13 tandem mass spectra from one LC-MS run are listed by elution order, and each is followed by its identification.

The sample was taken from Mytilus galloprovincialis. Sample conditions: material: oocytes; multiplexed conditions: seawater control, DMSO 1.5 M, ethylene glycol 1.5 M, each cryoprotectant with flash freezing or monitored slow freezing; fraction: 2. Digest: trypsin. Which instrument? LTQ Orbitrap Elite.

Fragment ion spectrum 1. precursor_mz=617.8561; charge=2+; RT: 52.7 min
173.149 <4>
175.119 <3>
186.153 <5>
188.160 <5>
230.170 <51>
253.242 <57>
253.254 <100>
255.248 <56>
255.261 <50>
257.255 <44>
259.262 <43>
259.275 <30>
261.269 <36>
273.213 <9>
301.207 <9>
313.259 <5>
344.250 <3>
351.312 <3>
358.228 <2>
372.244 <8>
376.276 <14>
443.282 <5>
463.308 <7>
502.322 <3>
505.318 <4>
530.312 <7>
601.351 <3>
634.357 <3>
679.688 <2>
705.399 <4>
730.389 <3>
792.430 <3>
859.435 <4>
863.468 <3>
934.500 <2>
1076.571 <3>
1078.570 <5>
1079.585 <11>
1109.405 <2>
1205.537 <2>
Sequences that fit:
- [TMT6plex]-AAASAEEK[TMT6plex], very likely
Theoretical neutral mass: 1233.6971 Da
Peak assignments: whole tag at 230.17; a1 at 273.21; b1 at 301.21; a2 at 344.25; b2 at 372.24; y1 at 376.28; b3 at 443.28; a4 at 502.32; y2 at 505.32; b4 at 530.31; b5 at 601.35; y3 at 634.36; y4 at 705.40; b6 at 730.39; y5 at 792.43; b7 at 859.44; y6 at 863.47; y7 at 934.50

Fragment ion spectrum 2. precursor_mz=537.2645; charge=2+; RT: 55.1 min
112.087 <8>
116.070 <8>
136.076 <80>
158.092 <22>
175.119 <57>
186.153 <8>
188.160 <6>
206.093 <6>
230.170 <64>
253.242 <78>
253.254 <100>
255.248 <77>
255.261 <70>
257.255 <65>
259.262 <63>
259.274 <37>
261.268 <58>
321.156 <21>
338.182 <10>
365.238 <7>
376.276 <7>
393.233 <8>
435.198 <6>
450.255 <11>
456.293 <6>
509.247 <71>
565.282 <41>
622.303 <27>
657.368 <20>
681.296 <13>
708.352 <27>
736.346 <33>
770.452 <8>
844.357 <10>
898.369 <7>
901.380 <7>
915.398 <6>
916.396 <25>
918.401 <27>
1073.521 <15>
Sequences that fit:
- [TMT6plex]-YGDGNYR, near certain
Theoretical neutral mass: 1072.5141 Da
Peak assignments: R-NH3 immonium at 112.09; Y immonium at 136.08; y1-NH3 at 158.09; y1 at 175.12; whole tag at 230.17; y2-NH3 at 321.16; y2 at 338.18; a1 at 365.24; b1 at 393.23; y3-NH3 at 435.20; b2 at 450.26; y4 at 509.25; b3 at 565.28; b4 at 622.30; y6 at 681.30; a5 at 708.35; b5 at 736.35; parent at 1073.52

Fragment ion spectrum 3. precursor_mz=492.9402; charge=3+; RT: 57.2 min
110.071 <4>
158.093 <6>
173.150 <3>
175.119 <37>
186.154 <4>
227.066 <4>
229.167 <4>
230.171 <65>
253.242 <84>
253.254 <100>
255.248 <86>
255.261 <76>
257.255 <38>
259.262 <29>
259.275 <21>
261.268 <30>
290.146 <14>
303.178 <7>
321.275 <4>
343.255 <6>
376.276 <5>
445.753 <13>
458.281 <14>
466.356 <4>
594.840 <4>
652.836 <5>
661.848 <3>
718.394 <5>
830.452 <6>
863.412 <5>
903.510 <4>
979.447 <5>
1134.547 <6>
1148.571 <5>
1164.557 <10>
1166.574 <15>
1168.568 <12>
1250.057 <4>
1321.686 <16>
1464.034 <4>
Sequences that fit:
- [TMT6plex]-IDEGGK[TMT6plex]EDR, very likely
Theoretical neutral mass: 1475.7986 Da
Peak assignments: y1-NH3 at 158.09; y1 at 175.12; whole tag at 230.17; y2 at 290.15; b1 at 343.26; y6^2 at 445.75; b2 at 458.28

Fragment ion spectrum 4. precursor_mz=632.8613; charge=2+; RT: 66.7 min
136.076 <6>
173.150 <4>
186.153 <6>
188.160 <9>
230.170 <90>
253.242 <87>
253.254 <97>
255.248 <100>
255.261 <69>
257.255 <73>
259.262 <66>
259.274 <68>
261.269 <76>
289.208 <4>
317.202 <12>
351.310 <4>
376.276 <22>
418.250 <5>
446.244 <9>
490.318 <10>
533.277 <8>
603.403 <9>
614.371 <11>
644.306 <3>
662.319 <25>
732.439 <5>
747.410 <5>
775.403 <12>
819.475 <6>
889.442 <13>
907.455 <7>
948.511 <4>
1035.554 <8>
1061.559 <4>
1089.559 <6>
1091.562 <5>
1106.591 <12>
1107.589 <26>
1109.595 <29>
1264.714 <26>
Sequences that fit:
- [TMT6plex]-SESELNK[TMT6plex], very likely
Theoretical neutral mass: 1263.7076 Da
Peak assignments: whole tag at 230.17; a1 at 289.21; b1 at 317.20; y1 at 376.28; a2 at 418.25; b2 at 446.24; y2 at 490.32; b3 at 533.28; y3 at 603.40; b4-H2O at 644.31; b4 at 662.32; y4 at 732.44; a5 at 747.41; b5 at 775.40; y5 at 819.48; b6 at 889.44; y6 at 948.51; parent at 1264.71

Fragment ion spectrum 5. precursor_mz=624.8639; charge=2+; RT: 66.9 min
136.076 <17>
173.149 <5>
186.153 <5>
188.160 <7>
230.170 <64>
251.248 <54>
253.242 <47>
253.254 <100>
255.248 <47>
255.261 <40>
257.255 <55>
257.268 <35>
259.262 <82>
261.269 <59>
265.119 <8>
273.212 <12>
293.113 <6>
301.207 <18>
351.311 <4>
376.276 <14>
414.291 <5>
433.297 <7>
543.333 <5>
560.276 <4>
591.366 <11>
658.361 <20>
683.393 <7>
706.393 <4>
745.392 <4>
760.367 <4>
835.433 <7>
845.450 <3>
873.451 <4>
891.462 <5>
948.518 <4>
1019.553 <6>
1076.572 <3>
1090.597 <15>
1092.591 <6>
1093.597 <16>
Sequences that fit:
- [TMT6plex]-ALEDSQK[TMT6plex], very likely
Theoretical neutral mass: 1247.7127 Da
Peak assignments: whole tag at 230.17; a1 at 273.21; b1 at 301.21; y1 at 376.28; b2 at 414.29; b3 at 543.33; y3 at 591.37; b4 at 658.36; y4 at 706.39; b5 at 745.39; y5 at 835.43; b6 at 873.45; y6 at 948.52

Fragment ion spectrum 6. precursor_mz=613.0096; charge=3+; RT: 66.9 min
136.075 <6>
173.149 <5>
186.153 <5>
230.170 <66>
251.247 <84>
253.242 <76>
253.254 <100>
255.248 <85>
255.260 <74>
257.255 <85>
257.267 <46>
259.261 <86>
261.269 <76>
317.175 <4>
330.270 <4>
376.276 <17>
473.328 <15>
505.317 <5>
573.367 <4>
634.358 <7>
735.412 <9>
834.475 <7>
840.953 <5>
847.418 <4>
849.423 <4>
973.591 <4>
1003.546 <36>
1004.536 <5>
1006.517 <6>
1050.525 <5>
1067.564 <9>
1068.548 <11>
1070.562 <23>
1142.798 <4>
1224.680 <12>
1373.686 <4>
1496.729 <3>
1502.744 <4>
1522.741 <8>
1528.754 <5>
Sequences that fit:
- [TMT6plex]-K[TMT6plex]EDGDVTEEK[TMT6plex], very likely
Theoretical neutral mass: 1836.0085 Da
Peak assignments: whole tag at 230.17; y1 at 376.28; y2 at 505.32; y3 at 634.36; y4 at 735.41; y5 at 834.48; b5 at 1003.55; y7 at 1006.52

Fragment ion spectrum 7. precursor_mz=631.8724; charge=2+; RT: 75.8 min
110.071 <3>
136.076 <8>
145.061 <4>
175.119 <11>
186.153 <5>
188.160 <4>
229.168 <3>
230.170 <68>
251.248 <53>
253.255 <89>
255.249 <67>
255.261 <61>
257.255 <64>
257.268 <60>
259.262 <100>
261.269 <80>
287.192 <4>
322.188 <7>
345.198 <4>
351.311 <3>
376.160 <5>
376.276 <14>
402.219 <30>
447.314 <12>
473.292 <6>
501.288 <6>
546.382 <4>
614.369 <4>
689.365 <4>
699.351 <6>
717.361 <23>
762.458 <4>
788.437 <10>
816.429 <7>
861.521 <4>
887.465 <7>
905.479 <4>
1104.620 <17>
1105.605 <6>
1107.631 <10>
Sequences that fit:
- [TMT6plex]-GDVESVAK[TMT6plex], very likely
Theoretical neutral mass: 1261.7284 Da
Peak assignments: whole tag at 230.17; b1 at 287.19; y1 at 376.28; b2 at 402.22; y2 at 447.31; a3 at 473.29; b3 at 501.29; y3 at 546.38; a5 at 689.37; b5-H2O at 699.35; b5 at 717.36; y5 at 762.46; a6 at 788.44; b6 at 816.43; y6 at 861.52; b7 at 887.47

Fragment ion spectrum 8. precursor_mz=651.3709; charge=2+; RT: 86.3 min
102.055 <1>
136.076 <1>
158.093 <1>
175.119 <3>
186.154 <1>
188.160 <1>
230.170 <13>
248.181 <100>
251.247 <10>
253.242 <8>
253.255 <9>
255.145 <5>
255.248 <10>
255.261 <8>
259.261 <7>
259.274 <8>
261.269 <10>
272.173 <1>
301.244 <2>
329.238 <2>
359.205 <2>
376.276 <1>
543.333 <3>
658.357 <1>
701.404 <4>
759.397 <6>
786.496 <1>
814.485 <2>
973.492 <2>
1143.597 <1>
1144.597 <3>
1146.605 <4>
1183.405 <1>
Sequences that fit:
- [TMT6plex]-VVDTGIESPR, very likely
Theoretical neutral mass: 1300.7190 Da
Peak assignments: E immonium at 102.06; y1-NH3 at 158.09; y1 at 175.12; whole tag at 230.17; y2-NH3 at 255.15; y2 at 272.17; a1 at 301.24; b1 at 329.24; y3 at 359.21; b3 at 543.33; y6 at 658.36; b5 at 701.40; y7 at 759.40; a6 at 786.50; b6 at 814.49; y9 at 973.49

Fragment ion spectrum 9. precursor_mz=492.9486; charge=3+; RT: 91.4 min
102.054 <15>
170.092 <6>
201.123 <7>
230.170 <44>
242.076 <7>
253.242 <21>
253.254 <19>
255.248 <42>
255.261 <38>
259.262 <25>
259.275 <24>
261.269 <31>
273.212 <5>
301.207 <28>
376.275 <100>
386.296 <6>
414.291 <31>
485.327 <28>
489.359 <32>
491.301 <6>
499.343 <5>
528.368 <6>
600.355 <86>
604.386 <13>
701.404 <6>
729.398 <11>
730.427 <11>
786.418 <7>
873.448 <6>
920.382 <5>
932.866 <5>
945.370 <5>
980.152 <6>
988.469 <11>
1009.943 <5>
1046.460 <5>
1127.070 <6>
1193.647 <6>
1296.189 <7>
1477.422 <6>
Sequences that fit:
- [TMT6plex]-ALADEGSDIK[TMT6plex], near certain
Theoretical neutral mass: 1475.8237 Da
Peak assignments: E immonium at 102.05; whole tag at 230.17; a1 at 273.21; b1 at 301.21; y1 at 376.28; a2 at 386.30; b2 at 414.29; b3 at 485.33; y2 at 489.36; b4 at 600.36; y3 at 604.39; a5 at 701.40; b5 at 729.40; y5-H2O at 730.43; b6 at 786.42; b7 at 873.45; b8 at 988.47

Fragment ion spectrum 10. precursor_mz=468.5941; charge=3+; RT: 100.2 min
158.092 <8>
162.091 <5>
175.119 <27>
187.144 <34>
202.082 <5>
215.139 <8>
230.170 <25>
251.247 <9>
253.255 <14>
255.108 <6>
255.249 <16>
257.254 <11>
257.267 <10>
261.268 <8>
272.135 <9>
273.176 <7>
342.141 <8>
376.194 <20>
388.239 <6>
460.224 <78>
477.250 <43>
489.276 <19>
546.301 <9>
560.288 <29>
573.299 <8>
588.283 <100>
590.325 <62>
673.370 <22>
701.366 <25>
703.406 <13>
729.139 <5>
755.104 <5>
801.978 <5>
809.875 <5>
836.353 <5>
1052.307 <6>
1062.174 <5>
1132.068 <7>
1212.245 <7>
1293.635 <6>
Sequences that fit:
- [TMT6plex]-DDQLITISNR, near certain
Theoretical neutral mass: 1402.7619 Da
Peak assignments: y1-NH3 at 158.09; y1 at 175.12; int(IT-CO) at 187.14; int(SN) at 202.08; int(IT) at 215.14; whole tag at 230.17; y2-NH3 at 272.14; y3 at 376.19; b2 at 460.22; y4 at 489.28; a3 at 560.29; y5-NH3 at 573.30; b3 at 588.28; y5 at 590.33; a4 at 673.37; b4 at 701.37; y6 at 703.41

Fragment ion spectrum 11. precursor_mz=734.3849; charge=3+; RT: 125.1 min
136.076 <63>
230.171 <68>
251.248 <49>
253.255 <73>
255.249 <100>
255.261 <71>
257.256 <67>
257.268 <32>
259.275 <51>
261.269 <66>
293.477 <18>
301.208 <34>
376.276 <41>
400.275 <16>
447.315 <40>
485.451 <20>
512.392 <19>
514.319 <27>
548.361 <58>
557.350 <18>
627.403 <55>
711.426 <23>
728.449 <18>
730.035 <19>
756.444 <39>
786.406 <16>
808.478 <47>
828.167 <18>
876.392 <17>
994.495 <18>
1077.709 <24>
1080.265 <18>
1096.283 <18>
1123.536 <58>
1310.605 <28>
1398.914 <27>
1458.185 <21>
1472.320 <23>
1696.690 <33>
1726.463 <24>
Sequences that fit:
- [TMT6plex]-AVGGLETEEDYPYTAK[TMT6plex], near certain
Theoretical neutral mass: 2200.1305 Da
Peak assignments: Y immonium at 136.08; whole tag at 230.17; b1 at 301.21; y1 at 376.28; b2 at 400.28; y2 at 447.32; b4 at 514.32; y3 at 548.36; b5 at 627.40; y4 at 711.43; a6 at 728.45; b6 at 756.44; y5 at 808.48

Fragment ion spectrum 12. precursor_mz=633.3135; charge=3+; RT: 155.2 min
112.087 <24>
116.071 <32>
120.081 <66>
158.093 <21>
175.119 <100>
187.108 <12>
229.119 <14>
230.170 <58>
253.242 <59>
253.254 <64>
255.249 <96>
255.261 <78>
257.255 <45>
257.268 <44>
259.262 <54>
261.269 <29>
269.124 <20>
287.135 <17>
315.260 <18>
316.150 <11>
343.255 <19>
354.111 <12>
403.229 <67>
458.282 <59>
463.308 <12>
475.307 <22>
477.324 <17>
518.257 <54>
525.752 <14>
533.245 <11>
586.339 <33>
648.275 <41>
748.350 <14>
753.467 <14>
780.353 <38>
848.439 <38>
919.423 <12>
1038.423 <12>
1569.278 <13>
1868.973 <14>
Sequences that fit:
- [TMT6plex]-LDQFDNRFDDVER, near certain
Theoretical neutral mass: 1896.9169 Da
Peak assignments: R-NH3 immonium at 112.09; F immonium at 120.08; y1-NH3 at 158.09; y1 at 175.12; int(VE) at 229.12; whole tag at 230.17; y2-NH3 at 287.14; a1 at 315.26; b1 at 343.26; y3 at 403.23; b2 at 458.28; y4 at 518.26; y8^2 at 525.75; int(FDNR) at 533.25; b3 at 586.34; b10^2 at 748.35; y6 at 780.35; b5 at 848.44; y7-NH3 at 919.42

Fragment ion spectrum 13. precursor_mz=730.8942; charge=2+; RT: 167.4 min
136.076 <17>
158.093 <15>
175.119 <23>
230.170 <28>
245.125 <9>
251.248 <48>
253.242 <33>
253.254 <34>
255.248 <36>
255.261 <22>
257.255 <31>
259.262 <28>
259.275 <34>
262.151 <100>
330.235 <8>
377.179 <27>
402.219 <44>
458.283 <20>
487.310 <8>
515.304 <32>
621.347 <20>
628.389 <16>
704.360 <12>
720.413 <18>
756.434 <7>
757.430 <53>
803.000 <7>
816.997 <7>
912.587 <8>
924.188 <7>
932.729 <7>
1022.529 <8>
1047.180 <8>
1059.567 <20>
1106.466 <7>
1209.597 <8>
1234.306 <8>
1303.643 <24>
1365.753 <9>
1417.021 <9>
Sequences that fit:
- [TMT6plex]-GDILEVLDDSR, near certain
Theoretical neutral mass: 1459.7721 Da
Peak assignments: y1-NH3 at 158.09; y1 at 175.12; whole tag at 230.17; y2-NH3 at 245.13; y2 at 262.15; y3 at 377.18; b2 at 402.22; a3 at 487.31; b3 at 515.30; b4 at 628.39; y6 at 704.36; b5 at 757.43; y9 at 1059.57